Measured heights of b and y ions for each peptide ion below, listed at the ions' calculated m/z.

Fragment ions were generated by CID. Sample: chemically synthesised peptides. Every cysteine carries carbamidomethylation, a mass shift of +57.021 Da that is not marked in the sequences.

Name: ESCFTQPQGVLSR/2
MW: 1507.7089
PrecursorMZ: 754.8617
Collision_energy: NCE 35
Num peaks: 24
262.151 16 y2
375.235 100 y3
377.113 14 b3
378.722 1 y7++
442.751 2 y8++
474.303 11 y4
493.275 2 y9++
524.181 13 b4
531.325 56 y5
566.809 5 y10++
625.229 18 b5
646.824 42 y11++
659.383 10 y6
690.340 4 y12++
850.340 2 b7
884.495 81 y8
978.399 16 b8
985.543 74 y9
1035.420 4 b9
1132.611 31 y10
1134.488 54 b10
1247.573 20 b11
1292.642 1 y11
1334.604 8 b12

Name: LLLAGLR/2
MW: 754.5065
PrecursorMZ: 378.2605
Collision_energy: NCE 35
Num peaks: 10
227.175 42 b2
265.176 4 y5++
288.203 1 y2
321.719 2 y6++
340.259 10 b3
345.224 14 y3
411.297 7 b4
416.262 21 y4
529.346 100 y5
642.430 3 y6

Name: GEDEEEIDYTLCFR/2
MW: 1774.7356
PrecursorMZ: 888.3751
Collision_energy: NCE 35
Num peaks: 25
302.098 3 b3
322.187 10 y2
431.141 6 b4
482.218 39 y3
544.266 4 y8++
560.183 8 b5
595.302 39 y4
608.787 4 y9++
673.308 4 y10++
689.226 20 b6
696.350 66 y5
737.830 5 y11++
795.343 8 y12++
802.310 44 b7
859.413 44 y6
917.337 17 b8
974.440 100 y7
1080.400 34 b9
1087.524 40 y8
1181.448 13 b10
1216.567 24 y9
1294.532 13 b11
1345.609 9 y10
1454.563 9 b12
1601.631 11 b13

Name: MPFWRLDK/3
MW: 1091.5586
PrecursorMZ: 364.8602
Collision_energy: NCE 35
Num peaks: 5
147.113 2 y1
359.206 3 y5++
432.740 13 y6++
473.734 3 b7++
481.266 100 y7++

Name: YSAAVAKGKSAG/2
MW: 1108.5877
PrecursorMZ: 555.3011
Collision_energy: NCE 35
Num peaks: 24
234.108 5 y3
251.103 2 b2
322.140 14 b3
359.216 7 y8++
362.203 3 y4
374.703 29 b8++
393.177 11 b4
394.735 15 y9++
419.225 31 y5
430.253 3 y10++
438.751 100 b9++
473.769 13 y11++
482.267 27 b10++
492.245 16 b5
517.785 24 b11++
547.320 23 y6
563.282 6 b6
618.357 81 y7
691.377 4 b7
717.425 45 y8
748.399 4 b8
788.462 23 y9
876.494 54 b9
963.526 4 b10

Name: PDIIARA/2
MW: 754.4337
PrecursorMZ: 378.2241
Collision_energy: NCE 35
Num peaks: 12
213.087 77 b2
246.156 5 y2
272.184 1 y5++
317.193 46 y3
326.171 35 b3
329.698 2 y6++
333.700 19 b6++
430.277 76 y4
439.255 10 b4
510.292 2 b5
543.361 100 y5
658.388 38 y6

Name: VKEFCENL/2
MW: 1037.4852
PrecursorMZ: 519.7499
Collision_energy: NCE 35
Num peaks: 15
228.171 47 b2
246.145 19 y2
357.213 29 b3
375.187 26 y3
397.181 4 b6++
454.203 100 b7++
470.216 3 y7++
504.282 58 b4
535.218 63 y4
664.312 52 b5
682.286 16 y5
793.355 57 b6
811.329 92 y6
907.398 60 b7
939.424 8 y7

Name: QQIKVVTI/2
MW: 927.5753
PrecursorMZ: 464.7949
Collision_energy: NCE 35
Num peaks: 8
233.150 100 y2
257.124 7 b2
332.218 7 y3
399.248 29 b7++
431.286 14 y4
559.381 50 y5
672.465 29 y6
696.440 21 b6

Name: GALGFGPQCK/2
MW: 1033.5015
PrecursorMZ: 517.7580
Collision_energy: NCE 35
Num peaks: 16
242.150 11 b3
299.171 11 b4
307.143 12 y2
368.676 3 y6++
397.187 7 y7++
446.240 53 b5
453.729 97 y8++
489.247 3 y9++
503.261 24 b6
532.255 34 y4
589.276 100 y5
728.373 10 b8
736.345 35 y6
793.366 62 y7
888.403 10 b9
906.450 4 y8

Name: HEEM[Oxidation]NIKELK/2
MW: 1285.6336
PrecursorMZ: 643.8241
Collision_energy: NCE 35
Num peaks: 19
260.197 50 y2
267.109 58 b2
389.239 25 y3
396.151 8 b3
514.229 50 b8++
517.334 25 y4
543.187 25 b4
570.771 100 b9++
575.295 33 y9++
630.419 8 y5
657.230 8 b5
744.461 8 y6
770.314 100 b6
891.497 25 y7
898.409 42 b7
1020.539 92 y8
1027.451 42 b8
1140.535 33 b9
1149.582 33 y9

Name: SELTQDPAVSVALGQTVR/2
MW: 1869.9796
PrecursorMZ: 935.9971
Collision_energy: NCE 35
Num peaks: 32
330.166 2 b3
375.235 6 y3
431.214 6 b4
503.294 5 y4
559.272 4 b5
560.315 39 y5
656.865 5 y13++
673.399 24 y6
674.299 28 b6
720.894 4 y14++
744.436 46 y7
771.352 12 b7
827.960 16 y16++
842.389 9 b8
843.505 21 y8
892.481 2 y17++
930.537 31 y9
941.457 3 b9
1028.490 7 b10
1029.605 16 y10
1100.642 5 y11
1127.558 10 b11
1197.695 100 y12
1198.595 59 b12
1311.679 15 b13
1312.722 45 y13
1368.701 3 b14
1440.781 8 y14
1496.759 5 b15
1541.828 3 y15
1597.807 1 b16
1696.875 3 b17

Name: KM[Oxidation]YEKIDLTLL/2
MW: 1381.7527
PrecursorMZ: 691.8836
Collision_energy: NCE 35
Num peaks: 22
245.186 6 y2
276.138 4 b2
346.234 2 y3
439.201 3 b3
459.318 5 y4
462.728 9 b7++
519.270 13 b8++
568.244 14 b4
569.794 31 b9++
574.345 1 y5
626.336 100 b10++
627.836 3 y10++
696.339 3 b5
809.423 17 b6
815.524 4 y7
924.450 14 b7
944.566 3 y8
1037.534 13 b8
1107.630 16 y9
1138.581 9 b9
1251.665 2 b10
1254.665 19 y10